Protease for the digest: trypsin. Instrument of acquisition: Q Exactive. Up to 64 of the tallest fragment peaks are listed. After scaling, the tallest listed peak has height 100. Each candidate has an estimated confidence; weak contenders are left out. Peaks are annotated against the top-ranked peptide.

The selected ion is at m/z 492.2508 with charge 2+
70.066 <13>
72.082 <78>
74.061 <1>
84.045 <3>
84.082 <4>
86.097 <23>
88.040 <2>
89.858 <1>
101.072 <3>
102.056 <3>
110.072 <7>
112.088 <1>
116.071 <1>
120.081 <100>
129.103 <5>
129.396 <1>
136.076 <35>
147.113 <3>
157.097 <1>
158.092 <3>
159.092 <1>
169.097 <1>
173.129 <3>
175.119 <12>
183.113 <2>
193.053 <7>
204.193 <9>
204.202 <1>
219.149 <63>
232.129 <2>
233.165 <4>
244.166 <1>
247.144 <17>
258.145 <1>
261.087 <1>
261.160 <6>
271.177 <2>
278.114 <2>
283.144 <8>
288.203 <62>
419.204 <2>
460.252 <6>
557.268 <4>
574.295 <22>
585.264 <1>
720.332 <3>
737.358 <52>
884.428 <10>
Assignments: 175.119 (y1 +R), 288.203 (y2 +L), 460.252 (y4 +GD), 574.295 (y5 +N), 737.358 (y6 +Y), 884.428 (y7 +F), 247.144 (b2 +VF), 158.092 (y1-NH3), 271.177 (y2-NH3), 557.268 (y5-NH3), 720.332 (y6-NH3), 219.149 (a2), 278.114 (internal-YN), 72.082 (imm(V)), 86.097 (imm(L/I)), 88.040 (imm(D)), 112.088 (imm(R-NH3)), 120.081 (imm(F)), 136.076 (imm(Y))
ID: VFYNGDLR, very strong, 99%
Formula: C45H66N12O13 | Calculated monoisotopic mass: 982.4872 Da | Matched intensity: 83% | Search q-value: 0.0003